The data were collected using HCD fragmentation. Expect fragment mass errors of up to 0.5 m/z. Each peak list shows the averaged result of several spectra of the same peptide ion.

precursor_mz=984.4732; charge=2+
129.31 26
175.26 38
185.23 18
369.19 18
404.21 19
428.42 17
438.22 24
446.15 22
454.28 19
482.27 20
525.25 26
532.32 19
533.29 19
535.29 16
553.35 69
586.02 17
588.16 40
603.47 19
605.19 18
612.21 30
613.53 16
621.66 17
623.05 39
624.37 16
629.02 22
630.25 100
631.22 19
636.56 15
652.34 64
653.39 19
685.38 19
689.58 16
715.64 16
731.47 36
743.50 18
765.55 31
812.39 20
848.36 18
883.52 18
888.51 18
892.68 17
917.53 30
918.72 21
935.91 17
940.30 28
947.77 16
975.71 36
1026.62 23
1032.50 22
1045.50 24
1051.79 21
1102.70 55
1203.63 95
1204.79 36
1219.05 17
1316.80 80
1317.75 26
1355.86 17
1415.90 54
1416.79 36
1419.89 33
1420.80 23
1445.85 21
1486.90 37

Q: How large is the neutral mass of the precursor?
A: That works out to 1966.932 Da: (m/z − 1.00728) × 2.

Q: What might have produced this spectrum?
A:
* PSC[Carbamidomethyl]HAVITGQWTPTAADR	confident, 99%

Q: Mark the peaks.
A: 175.26 = y1, 185.23 = b2, 454.28 = a4, 482.27 = b4, 525.25 = a5, 533.29 = y5, 535.29 = b5-H2O, 553.35 = b5, 624.37 = a6, 630.25 = y6, 631.22 = y6 M+1, 652.34 = b6, 653.39 = b6 M+1, 731.47 = y7, 765.55 = b7, 848.36 = b8-H2O, 892.68 = y16++, 917.53 = y8, 918.72 = y8 M+1, 975.71 = parent-H2O++, 1045.50 = y9, 1051.79 = b10, 1102.70 = y10, 1203.63 = y11, 1204.79 = y11 M+1, 1316.80 = y12, 1317.75 = y12 M+1, 1415.90 = y13, 1416.79 = y13 M+1, 1486.90 = y14

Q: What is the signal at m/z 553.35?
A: The peak at m/z 553.35 comes from b5, that is, the first 5 residues (PSCHA), charge 1+.